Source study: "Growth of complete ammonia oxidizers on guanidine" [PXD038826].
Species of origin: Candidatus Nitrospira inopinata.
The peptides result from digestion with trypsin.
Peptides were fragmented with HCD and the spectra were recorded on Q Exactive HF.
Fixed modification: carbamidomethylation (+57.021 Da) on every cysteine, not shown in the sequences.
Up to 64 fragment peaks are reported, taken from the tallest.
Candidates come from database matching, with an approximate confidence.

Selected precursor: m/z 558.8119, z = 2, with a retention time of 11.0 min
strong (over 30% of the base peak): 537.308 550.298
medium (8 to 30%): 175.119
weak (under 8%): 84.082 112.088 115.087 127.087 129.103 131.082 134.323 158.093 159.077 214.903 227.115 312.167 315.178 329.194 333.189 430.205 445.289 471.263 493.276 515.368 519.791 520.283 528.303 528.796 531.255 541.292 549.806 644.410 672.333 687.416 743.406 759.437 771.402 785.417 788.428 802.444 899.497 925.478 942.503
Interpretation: ASRDEIVK(carb)R [probable]
Mods: carbamylation on K8 | Formula: C45H81N17O16 | Error: +4.1 ppm | Bonds covered: 6 of 8 | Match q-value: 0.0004 | Neutral mass: 1115.609 Da
Interpreted peaks: 175.119 = y1; 445.289 = y3; 687.416 = y5; 802.444 = y6; 159.077 = b2; 315.178 = b3; 430.205 = b4; 672.333 = b6; 771.402 = b7; 942.503 = b8; 158.093 = y1-NH3; 329.194 = y2-NH3; 785.417 = y6-NH3; 471.263 = y7-NH3^2; 925.478 = b8-NH3; 131.082 = a2; 743.406 = a7; 549.806 = prec-H2O^2; 550.298 = prec-NH3^2; 112.088 = immonium R-NH3